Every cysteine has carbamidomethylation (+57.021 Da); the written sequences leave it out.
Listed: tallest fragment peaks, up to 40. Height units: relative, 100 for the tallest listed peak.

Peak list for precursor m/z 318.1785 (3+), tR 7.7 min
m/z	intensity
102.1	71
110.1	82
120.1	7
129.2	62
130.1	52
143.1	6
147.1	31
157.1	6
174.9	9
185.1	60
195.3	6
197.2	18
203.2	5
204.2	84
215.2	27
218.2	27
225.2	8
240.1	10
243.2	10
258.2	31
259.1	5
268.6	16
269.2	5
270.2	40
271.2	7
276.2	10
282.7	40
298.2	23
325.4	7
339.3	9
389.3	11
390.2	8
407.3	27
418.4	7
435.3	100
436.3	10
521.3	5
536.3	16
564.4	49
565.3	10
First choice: [Formyl]-RIHELEK
P(correct): 0.80
Precursor neutral mass: 951.514 Da
Ions assigned:
* 147.1 = y1
* 276.2 = y2
* 389.3 = y3
* 195.3 = y3(2+)
* 185.1 = b1
* 298.2 = b2
* 435.3 = b3
* 218.2 = b3(2+)
* 564.4 = b4
* 282.7 = b4(2+)
* 339.3 = b5(2+)
* 129.2 = y1-H2O
* 157.1 = a1
* 270.2 = a2
* 407.3 = a3
* 110.1 = imm H
* 436.3 = b3 iso1
* 565.3 = b4 iso1

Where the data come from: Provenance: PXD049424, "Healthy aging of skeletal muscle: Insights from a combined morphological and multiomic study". The sample originates from Homo sapiens. Sample details: material: skeletal muscle biopsy; clinical group: healthy (no neuromuscular disorder); extract: whole tissue protein lysate, tryptic digest. Enzyme used for proteolysis: trypsin. Instrument = Orbitrap Fusion Lumos; fragmentation = HCD. Fragment tolerance: 0.5 m/z.